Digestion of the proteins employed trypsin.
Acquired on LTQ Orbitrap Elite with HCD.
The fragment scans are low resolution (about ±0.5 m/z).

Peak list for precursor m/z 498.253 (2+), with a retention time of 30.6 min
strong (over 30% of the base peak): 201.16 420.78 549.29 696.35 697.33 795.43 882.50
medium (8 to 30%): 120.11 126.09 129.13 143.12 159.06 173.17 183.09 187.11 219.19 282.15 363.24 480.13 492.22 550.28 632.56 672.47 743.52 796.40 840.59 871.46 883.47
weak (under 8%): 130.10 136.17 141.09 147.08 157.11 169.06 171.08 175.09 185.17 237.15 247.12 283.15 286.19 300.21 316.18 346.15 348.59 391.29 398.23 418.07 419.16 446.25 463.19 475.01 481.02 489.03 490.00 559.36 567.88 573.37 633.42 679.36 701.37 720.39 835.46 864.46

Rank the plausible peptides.
ISVFGEGMR [near certain, 99%]

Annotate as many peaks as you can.
y6	696.35
y8	882.50
y5	549.29
y7	795.43
y6 isotope	697.33
b2	201.16
y8 isotope	883.47
b3-H2O	282.15
a2	173.17
y7 isotope	796.40
y5 isotope	550.28
y3	363.24
imm F	120.11
b2-H2O	183.09
b7-H2O	672.47
y4	492.22
y1	175.09
b3	300.21
y1-H2O	157.11
y3-NH3	346.15
y7++	398.23
y8-H2O	864.46
y6-NH3	679.36

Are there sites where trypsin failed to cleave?
None present.

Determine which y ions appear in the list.
y1, y3, y4, y5, y6, y7 and y8.